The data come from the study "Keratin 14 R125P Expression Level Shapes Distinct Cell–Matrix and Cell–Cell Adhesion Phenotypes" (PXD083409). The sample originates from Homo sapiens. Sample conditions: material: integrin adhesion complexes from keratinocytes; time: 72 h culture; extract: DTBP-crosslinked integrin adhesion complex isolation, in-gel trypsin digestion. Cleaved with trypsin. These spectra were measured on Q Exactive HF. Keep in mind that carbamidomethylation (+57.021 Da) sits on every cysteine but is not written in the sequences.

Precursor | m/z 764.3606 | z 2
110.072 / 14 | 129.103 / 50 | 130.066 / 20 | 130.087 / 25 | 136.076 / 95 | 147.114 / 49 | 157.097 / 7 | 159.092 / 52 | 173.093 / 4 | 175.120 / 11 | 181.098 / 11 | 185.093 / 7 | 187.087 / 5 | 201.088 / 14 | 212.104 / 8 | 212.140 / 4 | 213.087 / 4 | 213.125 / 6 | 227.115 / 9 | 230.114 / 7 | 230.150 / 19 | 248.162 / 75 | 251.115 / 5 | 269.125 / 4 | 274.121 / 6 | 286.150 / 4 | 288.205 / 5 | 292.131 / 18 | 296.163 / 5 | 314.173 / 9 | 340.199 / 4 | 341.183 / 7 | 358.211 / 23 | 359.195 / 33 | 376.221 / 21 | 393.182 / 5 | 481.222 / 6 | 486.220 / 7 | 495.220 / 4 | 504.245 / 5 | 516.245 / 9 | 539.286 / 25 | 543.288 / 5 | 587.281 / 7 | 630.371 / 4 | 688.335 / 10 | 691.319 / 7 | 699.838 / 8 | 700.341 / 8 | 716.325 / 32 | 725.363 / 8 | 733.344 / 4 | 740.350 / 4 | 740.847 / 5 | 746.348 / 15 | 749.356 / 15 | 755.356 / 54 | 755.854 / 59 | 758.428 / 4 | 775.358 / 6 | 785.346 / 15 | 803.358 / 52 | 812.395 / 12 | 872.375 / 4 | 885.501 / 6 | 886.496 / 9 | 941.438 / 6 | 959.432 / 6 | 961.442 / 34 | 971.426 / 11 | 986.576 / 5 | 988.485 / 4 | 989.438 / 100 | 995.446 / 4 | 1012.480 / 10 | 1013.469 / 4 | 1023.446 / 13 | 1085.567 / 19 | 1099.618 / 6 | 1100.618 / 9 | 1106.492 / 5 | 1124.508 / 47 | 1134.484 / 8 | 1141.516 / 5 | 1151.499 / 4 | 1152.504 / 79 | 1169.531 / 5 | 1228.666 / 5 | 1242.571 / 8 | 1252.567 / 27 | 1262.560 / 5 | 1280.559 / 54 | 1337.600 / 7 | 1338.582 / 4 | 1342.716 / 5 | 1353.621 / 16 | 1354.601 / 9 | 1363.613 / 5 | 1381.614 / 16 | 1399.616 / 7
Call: [+42.0106]-SRTEAESWYQTK - moderate, 70%
Measured neutral mass: 1526.707 Da
Interpreted peaks: y1-H2O at 129.10 | y1-NH3 at 130.09 | imm(Y) at 136.08 | y1 at 147.11 | imm(W) at 159.09 | internal-EA-CO at 173.09 | internal-EA at 201.09 | internal-QT-H2O at 212.10 | internal-QT at 230.11 | y2-H2O at 230.15 | y2 at 248.16 | b2-NH3 at 269.13 | internal-SW at 274.12 | b2 at 286.15 | internal-YQ at 292.13 | y3-H2O at 358.21 | y3-NH3 at 359.20 | y3 at 376.22 | internal-YQT at 393.18 | b8-H2O++ at 486.22 | b8++ at 495.22 | b4 at 516.25 | y4 at 539.29 | b5 at 587.28 | y11++ at 699.84 | y11++ isotope at 700.34 | b6 at 716.33 | y5 at 725.36 | precursor-H2O++ at 755.36 | precursor-NH3++ at 755.85 | a7 at 775.36 | b7-H2O at 785.35 | b7 at 803.36 | y6 at 812.40 | y7 at 941.44 | a8 at 961.44 | b8-H2O at 971.43 | b8 at 989.44 | y8-NH3 at 995.45 | y8 at 1012.48 | a9 at 1124.51 | b9-H2O at 1134.48 | y9 at 1141.52 | b9 at 1152.50 | y10 at 1242.57 | a10 at 1252.57 | b10-H2O at 1262.56 | b10 at 1280.56 | a11 at 1353.62 | b11 at 1381.61